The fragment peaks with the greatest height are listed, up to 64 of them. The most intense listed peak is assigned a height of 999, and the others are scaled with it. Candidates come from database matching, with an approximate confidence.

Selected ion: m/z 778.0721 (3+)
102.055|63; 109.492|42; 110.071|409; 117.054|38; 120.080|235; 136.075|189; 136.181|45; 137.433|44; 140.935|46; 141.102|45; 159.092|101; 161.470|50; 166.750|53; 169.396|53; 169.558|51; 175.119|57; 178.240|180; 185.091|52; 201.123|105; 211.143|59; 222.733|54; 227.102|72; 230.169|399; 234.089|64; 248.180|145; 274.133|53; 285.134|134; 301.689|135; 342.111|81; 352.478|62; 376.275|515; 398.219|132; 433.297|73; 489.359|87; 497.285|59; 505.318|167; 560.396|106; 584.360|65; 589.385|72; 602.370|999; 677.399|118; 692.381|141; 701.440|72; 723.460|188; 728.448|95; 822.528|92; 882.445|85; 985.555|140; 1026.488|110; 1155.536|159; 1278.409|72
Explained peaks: 376.275 -> y1 +K[+229.1629] | 505.318 -> y2 +E | 602.370 -> y3 +P | 301.689 -> y3 2+ | 701.440 -> y4 +V | 285.134 -> b2 +FH | 398.219 -> b3 +L | 497.285 -> b4 +V | 882.445 -> b8 | 1026.488 -> b10 +SG | 1155.536 -> b11 +E | 584.360 -> y3-H2O | 227.102 -> internal PE | 102.055 -> E immonium | 110.071 -> H immonium | 120.080 -> F immonium | 230.169 -> intact tag
Candidate peptides:
* FHLVDGNVSGEFTDLVPEK[+229.1629] 99%
Modified residues: a TMT 6/10/11-plex tag on K19
Calculated mass: 2331.1950 Da
Matched intensity: 57%
Cleavages seen: 10 of 18
Taxon: Felis catus
Neutral mass: 2331.194 Da
Order not fixed by the main ion series: F1-H2, D5-V8, S9-G10, F12-L15

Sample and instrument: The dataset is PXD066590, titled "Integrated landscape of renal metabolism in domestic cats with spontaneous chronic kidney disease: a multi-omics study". organism=Felis catus. Conditions of this sample: material: kidney cortex. Digested with trypsin. Data acquired on Orbitrap Fusion Lumos.